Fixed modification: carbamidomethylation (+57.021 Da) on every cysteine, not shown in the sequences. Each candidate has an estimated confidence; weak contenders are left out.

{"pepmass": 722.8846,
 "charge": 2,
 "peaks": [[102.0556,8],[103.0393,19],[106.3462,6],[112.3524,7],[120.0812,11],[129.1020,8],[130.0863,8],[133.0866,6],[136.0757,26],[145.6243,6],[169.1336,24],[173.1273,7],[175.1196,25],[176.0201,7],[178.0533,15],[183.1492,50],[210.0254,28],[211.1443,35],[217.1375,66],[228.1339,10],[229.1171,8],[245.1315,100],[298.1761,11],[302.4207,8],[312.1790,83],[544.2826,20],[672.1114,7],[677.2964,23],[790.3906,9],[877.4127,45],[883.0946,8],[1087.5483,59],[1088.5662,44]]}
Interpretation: LMLPLSLSYDHR 99%
Theoretical neutral mass: 1443.7544 Da
Share of listed intensity explained: 69%
Bonds covered: 7 of 11
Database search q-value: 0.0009
Observed mass: 1443.755 Da
Order not shown by the fragments: L1-M2, P4-L5, S8-D10
What each peak is:
136.0757 immonium Y
175.1196 y1
183.1492 internal LP-CO
211.1443 internal LP
217.1375 a2
245.1315 b2
298.1761 internal PLS
312.1790 y2
544.2826 y9 2+
677.2964 y5
790.3906 y6
877.4127 y7
1087.5483 y9

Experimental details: Protein cleavage by trypsin. The measurements were made on Orbitrap Fusion. Peaks come from MaxQuant's processed lists, in which most multiply charged fragments are given as 1+.